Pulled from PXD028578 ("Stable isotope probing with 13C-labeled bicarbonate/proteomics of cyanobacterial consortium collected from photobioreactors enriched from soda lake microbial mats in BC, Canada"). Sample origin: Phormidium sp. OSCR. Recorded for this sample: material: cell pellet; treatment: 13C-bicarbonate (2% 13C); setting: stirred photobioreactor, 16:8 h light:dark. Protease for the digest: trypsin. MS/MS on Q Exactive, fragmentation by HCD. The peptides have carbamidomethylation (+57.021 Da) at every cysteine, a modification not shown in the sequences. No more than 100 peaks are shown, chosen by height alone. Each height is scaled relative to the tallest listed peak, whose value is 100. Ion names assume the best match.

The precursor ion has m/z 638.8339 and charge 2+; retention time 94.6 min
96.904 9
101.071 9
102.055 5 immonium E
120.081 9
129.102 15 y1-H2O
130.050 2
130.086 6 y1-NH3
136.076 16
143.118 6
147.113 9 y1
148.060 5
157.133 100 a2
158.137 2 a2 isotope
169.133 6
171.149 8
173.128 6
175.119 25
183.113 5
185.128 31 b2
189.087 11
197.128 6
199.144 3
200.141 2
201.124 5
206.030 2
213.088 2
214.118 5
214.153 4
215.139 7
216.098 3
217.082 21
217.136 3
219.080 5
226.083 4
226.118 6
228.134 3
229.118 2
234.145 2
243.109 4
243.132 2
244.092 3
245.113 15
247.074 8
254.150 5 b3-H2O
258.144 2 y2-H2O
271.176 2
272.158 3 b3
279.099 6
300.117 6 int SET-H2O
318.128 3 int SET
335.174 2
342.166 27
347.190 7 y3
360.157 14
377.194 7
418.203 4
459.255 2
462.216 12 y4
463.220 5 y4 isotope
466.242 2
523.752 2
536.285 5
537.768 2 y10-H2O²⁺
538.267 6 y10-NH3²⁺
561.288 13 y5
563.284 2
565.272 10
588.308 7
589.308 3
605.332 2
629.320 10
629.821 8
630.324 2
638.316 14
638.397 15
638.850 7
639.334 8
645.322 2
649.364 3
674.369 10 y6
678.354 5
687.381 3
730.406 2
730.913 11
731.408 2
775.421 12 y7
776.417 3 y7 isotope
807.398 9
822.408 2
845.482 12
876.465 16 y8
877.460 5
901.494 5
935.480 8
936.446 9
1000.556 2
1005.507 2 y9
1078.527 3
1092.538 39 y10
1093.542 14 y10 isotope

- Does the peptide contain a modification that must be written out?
  No reportable modification.

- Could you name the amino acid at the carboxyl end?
  Lysine, symbol K.

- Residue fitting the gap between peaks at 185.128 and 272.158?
  A residue mass of 87.032, that of serine (S), matches the observed gap of 87.030.

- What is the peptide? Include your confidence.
  AISETTLVDAEK [99%]

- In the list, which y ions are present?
  y1, y3, y4, y5, y6, y7, y8, y9 and y10.

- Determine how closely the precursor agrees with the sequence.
  Calculated m/z 638.8352 implies an error of -2.0 ppm.

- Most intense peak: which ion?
  mz=157.133; ion=a2; description=the first 2 residues (AI), charge 1+, minus CO

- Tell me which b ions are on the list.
  b2 and b3.